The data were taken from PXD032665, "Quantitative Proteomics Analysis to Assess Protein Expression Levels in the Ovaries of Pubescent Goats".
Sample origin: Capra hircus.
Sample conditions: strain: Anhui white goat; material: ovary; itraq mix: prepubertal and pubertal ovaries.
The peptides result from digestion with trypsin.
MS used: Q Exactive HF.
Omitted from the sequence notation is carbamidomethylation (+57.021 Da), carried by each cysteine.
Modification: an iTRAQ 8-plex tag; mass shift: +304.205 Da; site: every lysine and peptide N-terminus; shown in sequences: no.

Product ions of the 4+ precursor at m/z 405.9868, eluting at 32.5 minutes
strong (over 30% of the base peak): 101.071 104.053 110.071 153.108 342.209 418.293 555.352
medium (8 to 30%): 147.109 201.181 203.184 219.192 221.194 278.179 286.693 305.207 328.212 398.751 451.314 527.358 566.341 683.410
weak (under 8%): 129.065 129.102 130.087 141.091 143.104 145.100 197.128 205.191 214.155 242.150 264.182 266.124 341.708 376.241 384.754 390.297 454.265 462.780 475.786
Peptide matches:
1. LHQLQMDK [99%]
PTMs: only the fixed ones; Theoretical neutral mass: 1619.9279 Da; Precursor mass error: -6.0 ppm; Explained intensity: 64%; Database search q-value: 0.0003
Assignments: 451.314 is y1, 566.341 is y2, 418.293 is b1, 555.352 is b2, 278.179 is b2++, 683.410 is b3, 342.209 is b3++, 398.751 is b4++, 462.780 is b5++, 454.265 is b5-NH3++, 390.297 is a1, 527.358 is a2, 214.155 is internal-QL-CO, 242.150 is internal-QL, 266.124 is internal-HQ, 101.071 is Q immonium, 104.053 is M immonium, 110.071 is H immonium